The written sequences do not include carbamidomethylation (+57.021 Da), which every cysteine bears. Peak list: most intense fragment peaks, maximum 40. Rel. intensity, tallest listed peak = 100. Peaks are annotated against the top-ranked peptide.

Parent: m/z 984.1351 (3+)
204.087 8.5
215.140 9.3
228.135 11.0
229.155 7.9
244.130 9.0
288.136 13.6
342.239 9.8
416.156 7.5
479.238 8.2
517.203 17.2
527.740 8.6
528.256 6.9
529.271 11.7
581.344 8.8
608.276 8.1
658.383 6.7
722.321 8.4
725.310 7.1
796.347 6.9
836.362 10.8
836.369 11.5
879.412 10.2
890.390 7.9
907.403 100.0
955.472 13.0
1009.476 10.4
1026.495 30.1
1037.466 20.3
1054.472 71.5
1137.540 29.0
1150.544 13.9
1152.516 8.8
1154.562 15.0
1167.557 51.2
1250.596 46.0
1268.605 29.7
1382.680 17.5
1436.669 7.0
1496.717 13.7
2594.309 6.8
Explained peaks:
ion	m/z
y5	581.344
y8 +CVD	955.472
y9 +A	1026.495
y10 +Q	1154.562
y12 +DI	1382.680
y13 +N	1496.717
b5	479.238
b6 +E	608.276
b7 +N	722.321
b8 +N	836.362
b9 +A	907.403
b10 +F	1054.472
b10^2	527.740
b11 +I	1167.557
b12 +T	1268.605
y9-17	1009.476
y10-17	1137.540
b9-17	890.390
b11-17	1150.544
b12-18	1250.596
b13-18	1436.669
a9	879.412
IT internal	215.140
NL internal	228.135
TW internal	288.136
WND internal	416.156
TWND internal	517.203
Peptide call: AQAHAENNAFITWNDIQACVDHVNLV 99%
Modifications: only the fixed ones; Theoretical neutral mass: 2949.3828 Da; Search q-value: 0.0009; Protein match: Ras GTPase-activating-like protein IQGAP1 (Iqgap1, Q9JKF1); Position in protein: 506-531; Organism: Mus musculus; Neutral mass: 2949.383 Da; Specificity: one end was not made by the enzyme

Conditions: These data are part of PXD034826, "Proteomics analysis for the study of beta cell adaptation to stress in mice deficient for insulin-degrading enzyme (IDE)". Biological source: Mus musculus. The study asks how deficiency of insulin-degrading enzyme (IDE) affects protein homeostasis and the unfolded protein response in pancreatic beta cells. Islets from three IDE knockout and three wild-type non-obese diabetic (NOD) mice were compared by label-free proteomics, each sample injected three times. The sample: strain: NOD; material: pancreatic islets. Protease used: trypsin. Instrument | timsTOF. Processing: isotope clusters collapsed and converted to charge 1; other peaks left as measured.